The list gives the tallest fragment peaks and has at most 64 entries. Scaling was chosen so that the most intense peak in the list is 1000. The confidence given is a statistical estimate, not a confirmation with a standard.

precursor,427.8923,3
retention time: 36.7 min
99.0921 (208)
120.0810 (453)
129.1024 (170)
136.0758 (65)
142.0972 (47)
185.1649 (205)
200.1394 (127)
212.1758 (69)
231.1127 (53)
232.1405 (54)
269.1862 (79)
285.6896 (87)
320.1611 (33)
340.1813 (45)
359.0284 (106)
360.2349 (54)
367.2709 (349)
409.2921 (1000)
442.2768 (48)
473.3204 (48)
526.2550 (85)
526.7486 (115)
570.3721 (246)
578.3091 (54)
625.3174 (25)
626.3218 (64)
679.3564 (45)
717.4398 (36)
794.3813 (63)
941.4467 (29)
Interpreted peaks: y2 +GR (232.1405), y3 +K (360.2349), y5 +SM (578.3091), y6 +T (679.3564), y6^2 (340.1813), y7 +D (794.3813), y8 +F (941.4467), y9-H2O^2 (526.2550), y9-NH3^2 (526.7486), a2 (185.1649), imm F (120.0810)
Hits:
1. LVQFDTSMKGR - 99%
PTMs: none
Calculated monoisotopic mass: 1280.6547 Da
Error: +0.3 ppm
Matched intensity: 30%
Bond coverage: 6 of 10
Source protein: Mitochondrial amidoxime reducing component 2 (Mtarc2, Q922Q1)
Neutral mass: 1280.655 Da
Residues whose order the peaks leave open: L1-Q3, S7-M8, G10-R11

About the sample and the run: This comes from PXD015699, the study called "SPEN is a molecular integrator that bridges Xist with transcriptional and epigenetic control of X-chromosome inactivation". The sample analysed here came from Mus musculus. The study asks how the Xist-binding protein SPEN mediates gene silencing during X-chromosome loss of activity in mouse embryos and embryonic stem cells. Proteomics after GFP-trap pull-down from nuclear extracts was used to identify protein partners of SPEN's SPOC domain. Experimental condition: material: nuclear extract; extract: GFP-trap immunoprecipitate. Enzyme used for proteolysis: trypsin. Fragmentation was carried out by HCD, with Q Exactive HF-X as the instrument.